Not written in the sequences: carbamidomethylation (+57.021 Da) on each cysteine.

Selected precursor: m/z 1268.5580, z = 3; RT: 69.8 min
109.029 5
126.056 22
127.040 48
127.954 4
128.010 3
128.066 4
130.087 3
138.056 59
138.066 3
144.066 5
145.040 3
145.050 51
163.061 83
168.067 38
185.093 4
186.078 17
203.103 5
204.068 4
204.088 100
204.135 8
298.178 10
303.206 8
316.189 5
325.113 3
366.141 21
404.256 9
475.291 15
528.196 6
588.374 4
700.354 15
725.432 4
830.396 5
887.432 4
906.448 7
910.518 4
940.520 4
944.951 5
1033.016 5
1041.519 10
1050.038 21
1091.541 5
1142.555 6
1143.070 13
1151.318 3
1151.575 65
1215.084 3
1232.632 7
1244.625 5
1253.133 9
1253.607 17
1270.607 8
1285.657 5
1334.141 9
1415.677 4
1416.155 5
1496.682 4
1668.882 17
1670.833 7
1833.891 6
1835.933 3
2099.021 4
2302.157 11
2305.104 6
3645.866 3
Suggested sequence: unassigned

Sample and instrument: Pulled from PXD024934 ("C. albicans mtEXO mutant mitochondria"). This one is from Candida albicans. Experimental condition: material: isolated mitochondria; extract: FASP trypsin digest. Proteolytic enzyme: trypsin. Instrument used: LTQ Orbitrap Elite. Fragmentation used: HCD.